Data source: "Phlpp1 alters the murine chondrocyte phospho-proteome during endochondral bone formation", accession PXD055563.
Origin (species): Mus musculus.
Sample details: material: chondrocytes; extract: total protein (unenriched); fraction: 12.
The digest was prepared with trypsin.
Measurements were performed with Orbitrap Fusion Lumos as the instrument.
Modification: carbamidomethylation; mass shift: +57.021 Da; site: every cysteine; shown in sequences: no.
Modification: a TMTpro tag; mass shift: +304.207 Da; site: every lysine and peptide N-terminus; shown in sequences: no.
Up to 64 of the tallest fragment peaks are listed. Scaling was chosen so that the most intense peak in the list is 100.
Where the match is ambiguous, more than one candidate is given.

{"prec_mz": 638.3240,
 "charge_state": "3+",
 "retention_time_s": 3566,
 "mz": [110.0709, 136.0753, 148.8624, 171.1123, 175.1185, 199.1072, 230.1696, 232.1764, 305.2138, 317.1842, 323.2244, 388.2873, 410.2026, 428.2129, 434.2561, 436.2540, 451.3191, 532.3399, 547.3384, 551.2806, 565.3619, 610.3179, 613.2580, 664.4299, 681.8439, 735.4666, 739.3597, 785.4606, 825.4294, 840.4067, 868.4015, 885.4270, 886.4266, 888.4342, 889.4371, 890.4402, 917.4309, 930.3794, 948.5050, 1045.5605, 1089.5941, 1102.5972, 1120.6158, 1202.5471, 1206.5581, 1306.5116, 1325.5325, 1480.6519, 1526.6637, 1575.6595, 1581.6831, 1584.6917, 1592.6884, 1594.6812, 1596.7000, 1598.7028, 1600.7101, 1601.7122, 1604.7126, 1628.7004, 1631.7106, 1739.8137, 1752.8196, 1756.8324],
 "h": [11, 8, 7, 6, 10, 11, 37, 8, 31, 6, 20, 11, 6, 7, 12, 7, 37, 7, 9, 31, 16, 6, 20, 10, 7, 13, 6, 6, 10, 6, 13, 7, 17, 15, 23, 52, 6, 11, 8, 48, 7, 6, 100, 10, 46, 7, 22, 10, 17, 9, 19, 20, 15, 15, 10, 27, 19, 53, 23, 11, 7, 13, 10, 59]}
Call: unassigned
Measured neutral mass: 1911.950 Da